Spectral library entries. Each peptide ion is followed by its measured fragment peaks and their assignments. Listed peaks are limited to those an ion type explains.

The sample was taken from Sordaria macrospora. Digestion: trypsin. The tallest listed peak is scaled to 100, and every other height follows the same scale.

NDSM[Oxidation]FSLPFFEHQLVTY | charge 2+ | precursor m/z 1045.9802
182.0807 | 15 [y1+] / 230.0764 | 43 [b2+] / 283.1283 | 34 [y2+] /
299.0981 | 33 [b3-H2O+] / 317.1086 | 13 [b3+] / 350.0998 | 8 [internal DSM[Oxidation]] /
364.1298 | 11 [internal SM[Oxidation]F-H2O] / 382.1420 | 21 [internal SM[Oxidation]F] / 395.1654 | 11 [internal EHQ] /
446.1328 | 51 [b4-H2O+] / 464.1420 | 30 [b4+] / 478.2776 | 9 [internal HQLV] /
521.2376 | 11 [internal PFFE] / 594.1857 | 8 [b5-NH3+] / 611.2135 | 41 [b5+] /
658.2943 | 38 [internal PFFEH] / 680.2274 | 9 [b6-H2O+] / 698.2487 | 10 [b6+] /
760.3943 | 18 [y6+] / 786.3578 | 81 [internal PFFEHQ] / 794.3070 | 12 [b7-NH3+] /
871.4412 | 9 [y7-H2O+] / 1262.6270 | 9 [y10-H2O+] / 1263.6006 | 22 [y10-NH3+] /
1280.6301 | 100 [y10+] / 1393.6976 | 13 [y11+] / 1394.7007 | 14 [y11+ M+1]
Assignment confidence: 0.99

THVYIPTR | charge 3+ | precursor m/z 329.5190
86.0969 | 100 [immonium L/I] / 110.0714 | 5 [immonium H] / 136.0756 | 9 [immonium Y] /
158.0923 | 2 [y1-NH3+] / 171.1123 | 2 [internal PT-CO] / 175.1188 | 31 [y1+] /
187.1131 | 11 [y3++] / 199.1075 | 5 [internal PT] / 221.1035 | 1 [b2-H2O+] /
239.1134 | 44 [b2+] / 242.1228 | 1 [b4-H2O++] / 259.1406 | 6 [y2-NH3+] /
276.1667 | 15 [y2+] / 310.1861 | 1 [a3+] / 320.1708 | 4 [b3-H2O+] /
338.1811 | 83 [b3+] / 355.2078 | 12 [y3-H2O+] / 373.2187 | 93 [y3+] /
473.2513 | 8 [a4+] / 483.2356 | 1 [b4-H2O+] / 501.2456 | 25 [b4+]
Assignment confidence: 0.99

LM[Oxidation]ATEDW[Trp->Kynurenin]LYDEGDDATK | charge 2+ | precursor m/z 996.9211
147.1129 | 7 [y1+] / 173.0918 | 6 [internal AT] / 191.0840 | 3 [internal M[Oxidation]A-CO] /
219.0794 | 13 [internal M[Oxidation]A] / 230.1489 | 3 [y2-H2O+] / 248.1599 | 9 [y2+] /
261.1266 | 57 [b2+] / 268.1655 | 7 [b3-CH4SO+] / 319.1980 | 14 [y3+] /
332.1636 | 31 [b3+] / 415.2012 | 13 [b4-H2O+] / 419.1889 | 3 [internal DW[Trp->Kynurenin]L] /
433.2114 | 8 [b4+] / 434.2220 | 22 [y4+] / 544.2405 | 3 [b5-H2O+] /
549.2516 | 3 [y5+] / 562.2509 | 3 [b5+] / 606.2708 | 37 [y6+] /
659.2631 | 3 [b6-H2O+] / 677.2828 | 5 [b6+] / 717.3022 | 13 [y7-H2O+] /
735.3141 | 47 [y7+] / 832.3340 | 4 [y8-H2O+] / 850.3435 | 40 [y8+] /
867.3441 | 4 [b7+] / 1013.4009 | 100 [y9+] / 1126.4849 | 46 [y10+] /
1299.5404 | 21 [y11-NH3+] / 1316.5720 | 16 [y11+] / 1431.5887 | 27 [y12+] /
1432.5918 | 27 [y12+ M+1] / 1543.6160 | 13 [y13-NH3+] / 1644.6595 | 4 [y14-NH3+] /
1715.6738 | 11 [y15-NH3+] / 1732.6893 | 12 [y15+]
Assignment confidence: 0.90

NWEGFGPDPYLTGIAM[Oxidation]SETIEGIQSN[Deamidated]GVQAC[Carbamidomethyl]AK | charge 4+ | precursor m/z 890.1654
270.1099 | 3 [internal GPD] / 273.1355 | 17 [a2+] / 378.1823 | 14 [y3+] /
430.1724 | 16 [b3+] / 449.2183 | 20 [y4+] / 470.1717 | 4 [b4-NH3+] /
487.1951 | 9 [b4+] / 560.2521 | 7 [y5-NH3+] / 577.2764 | 24 [y5+] /
606.2698 | 5 [a5+] / 617.2330 | 5 [b5-NH3+] / 634.2598 | 13 [b5+] /
674.2598 | 4 [b6-NH3+] / 676.3450 | 4 [y6+] / 733.3690 | 24 [y7+] /
848.3918 | 55 [y8+] / 903.3640 | 16 [b8+] / 917.4114 | 5 [y9-H2O+] /
935.4255 | 100 [y9+] / 1045.4790 | 19 [y10-H2O+] / 1046.4594 | 25 [y10-NH3+] /
1063.4813 | 52 [y10+] / 1146.4633 | 5 [b10-NH3+] / 1163.4865 | 24 [b10+] /
1176.5708 | 4 [y11+] / 1216.5728 | 3 [y12-NH3+] / 1233.5759 | 43 [y12+] /
1259.5386 | 4 [b11-NH3+] / 1276.5542 | 8 [b11+] / 1344.6108 | 4 [y13-H2O+] /
1345.5928 | 5 [y13-NH3+] / 1362.6418 | 17 [y13+] / 1416.6277 | 4 [b13-H2O+] /
1417.6091 | 5 [b13-NH3+] / 1434.6239 | 24 [b13+]
Assignment confidence: 0.99